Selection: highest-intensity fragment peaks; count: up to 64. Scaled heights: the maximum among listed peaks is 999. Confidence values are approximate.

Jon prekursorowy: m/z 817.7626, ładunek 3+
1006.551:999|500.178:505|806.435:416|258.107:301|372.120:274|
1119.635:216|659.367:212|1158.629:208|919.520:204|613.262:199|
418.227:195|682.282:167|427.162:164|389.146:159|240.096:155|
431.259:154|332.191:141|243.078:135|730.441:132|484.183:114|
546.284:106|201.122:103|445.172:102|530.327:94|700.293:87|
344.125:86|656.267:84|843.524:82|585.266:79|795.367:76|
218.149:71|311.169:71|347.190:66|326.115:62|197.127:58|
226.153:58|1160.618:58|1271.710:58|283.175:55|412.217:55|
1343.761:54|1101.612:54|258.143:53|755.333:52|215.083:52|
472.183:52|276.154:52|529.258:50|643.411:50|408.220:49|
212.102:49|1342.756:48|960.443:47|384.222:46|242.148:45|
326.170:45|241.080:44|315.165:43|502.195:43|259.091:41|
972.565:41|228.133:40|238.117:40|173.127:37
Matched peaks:
201.122 y2-NH3
212.102 internal GPG
218.149 y2
242.148 internal AIG
258.143 internal VTG
311.169 internal GPGV
315.165 y3-NH3
326.115 b3-H2O
332.191 y3
344.125 b3
384.222 internal VVNA
408.220 internal PGVGP
427.162 b4-H2O
431.259 y4
445.172 b4
484.183 b5-H2O
502.195 b5
530.327 y5
643.411 y6
656.267 b7
730.441 y7
755.333 b8
843.524 y8
972.565 y9
1101.612 y10
1158.629 y11
1271.710 y12
1342.756 y13
1343.761 y13 isotope
Best match: C[Pyro-carbamidomethyl]TVTGPGVGPTVAIGEELSLVVNAK
Confidence: 0.70
Competing matches: none
Observed mass: 2450.266 Da

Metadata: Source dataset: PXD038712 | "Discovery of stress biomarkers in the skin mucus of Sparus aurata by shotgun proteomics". Sample origin: Sparus aurata. The sample: material: skin mucus; treatment: hypoxia. For digestion, trypsin was used. Measured on Q Exactive.